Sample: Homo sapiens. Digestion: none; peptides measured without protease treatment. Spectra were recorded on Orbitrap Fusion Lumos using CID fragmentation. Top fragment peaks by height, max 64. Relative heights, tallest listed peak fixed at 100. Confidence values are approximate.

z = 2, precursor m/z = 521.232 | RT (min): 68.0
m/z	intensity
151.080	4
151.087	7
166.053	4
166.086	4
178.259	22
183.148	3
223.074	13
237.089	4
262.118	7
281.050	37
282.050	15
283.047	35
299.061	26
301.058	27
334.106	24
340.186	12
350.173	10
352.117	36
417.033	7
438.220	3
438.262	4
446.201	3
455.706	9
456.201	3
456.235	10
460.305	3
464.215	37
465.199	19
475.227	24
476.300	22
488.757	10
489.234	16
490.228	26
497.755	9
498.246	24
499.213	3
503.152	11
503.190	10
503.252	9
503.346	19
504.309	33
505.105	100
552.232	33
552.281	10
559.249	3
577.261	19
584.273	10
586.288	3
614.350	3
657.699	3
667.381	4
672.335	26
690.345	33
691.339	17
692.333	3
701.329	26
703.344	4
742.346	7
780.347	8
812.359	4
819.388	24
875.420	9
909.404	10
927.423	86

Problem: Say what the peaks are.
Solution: 166.053 y1, 223.074 y2, 352.117 y3, 465.199 y4, 552.232 y5, 780.347 y7, 262.118 b2, 490.228 b4, 577.261 b5, 690.345 b6, 819.388 b7, 334.106 y3-H2O, 909.404 y8-H2O, 559.249 b5-H2O, 672.335 b6-H2O, 489.234 prec-CH4SO(2+)

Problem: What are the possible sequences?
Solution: NFDLSIEGM(ox) (very strong)

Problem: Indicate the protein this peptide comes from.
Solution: Bactericidal permeability-increasing protein (BPI, P17213), residues 134 to 142.